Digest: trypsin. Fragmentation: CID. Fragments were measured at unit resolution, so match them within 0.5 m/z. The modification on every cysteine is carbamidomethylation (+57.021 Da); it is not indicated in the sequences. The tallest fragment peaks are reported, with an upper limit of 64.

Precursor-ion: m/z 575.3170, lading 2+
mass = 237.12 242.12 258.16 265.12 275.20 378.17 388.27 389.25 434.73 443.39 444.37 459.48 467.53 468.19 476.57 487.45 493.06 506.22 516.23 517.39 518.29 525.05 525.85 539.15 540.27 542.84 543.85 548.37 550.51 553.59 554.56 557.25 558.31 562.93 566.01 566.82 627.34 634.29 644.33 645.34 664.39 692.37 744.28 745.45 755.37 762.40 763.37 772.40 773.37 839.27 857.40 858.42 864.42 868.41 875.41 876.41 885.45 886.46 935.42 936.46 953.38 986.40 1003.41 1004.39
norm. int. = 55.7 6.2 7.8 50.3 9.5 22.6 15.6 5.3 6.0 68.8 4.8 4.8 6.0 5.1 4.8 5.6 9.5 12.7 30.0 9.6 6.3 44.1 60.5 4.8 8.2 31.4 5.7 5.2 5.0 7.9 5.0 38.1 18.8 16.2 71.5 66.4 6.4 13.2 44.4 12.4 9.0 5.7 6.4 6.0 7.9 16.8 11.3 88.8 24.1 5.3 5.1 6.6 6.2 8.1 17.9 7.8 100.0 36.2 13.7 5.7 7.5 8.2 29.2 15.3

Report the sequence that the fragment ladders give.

The precursor has m/z 575.3170 and charge 2+, which gives a neutral mass of 1148.619 Da.

Here is the y series, read from the C-terminus and starting from water plus a proton (19.018):
y2 275.20: +256.18 = a mass that would fit K/Q + K/Q
y3 388.27: +113.07 = L/I
y4 516.23: +127.96 = K/Q
y5 644.33: +128.10 = K/Q
y6 772.40: +128.07 = K/Q
y7 885.45: +113.05 = L/I
Delta mass, final y ion to intact peptide (MH+): 264.18 = a gap (could be T + Y, in either order)

b-ion ladder, read starting at the N-terminus, from a single proton (1.007):
b2 265.12: +264.11 = a gap (could be T + Y, in either order)
b3 378.17: +113.05 = L/I
b4 506.22: +128.05 = K/Q
b5 634.29: +128.07 = K/Q
b6 762.40: +128.11 = K/Q
b7 875.41: +113.01 = L/I
b8 1003.41: +128.00 = K/Q
The gap from the last b ion to the whole peptide (MH+, less water) is 128.21, which corresponds to K/Q

Partial sequence: [264.11 Da]L(K/Q)(K/Q)(K/Q)L(K/Q)(K/Q). L stands for leucine or isoleucine, which have the same mass.

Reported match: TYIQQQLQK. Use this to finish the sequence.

- TY: calculated 264.111, observed 264.11
Total: 1148.619 Da calculated, 1148.619 Da from the precursor.

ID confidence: confident, 99%
Ion assignments: y(7) 885.45, y(6) 772.40, precursor-H2O(2+) 566.01, y(7)(2+) 443.39, a(2) 237.12, b(2) 265.12, y(5) 644.33, y(8)(2+) 525.05, y(7) 13C 886.46, y(4) 516.23, b(8) 1003.41, y(6) 13C 773.37, b(3) 378.17, b(7) 875.41, b(6) 762.40, y(3) 388.27, b(8) 13C 1004.39, b(5) 634.29, b(4) 506.22, y(5) 13C 645.34, y(4) 13C 517.39, y(2) 275.20, b(8)-NH3 986.40, y(7)-NH3 868.41, y(6)-NH3 755.37, y(2)-NH3 258.16, b(7) 13C 876.41, b(7)-NH3 858.42, y(5)-NH3 627.34, b(6)-H2O 744.28, y(3) 13C 389.25, b(7)-H2O 857.40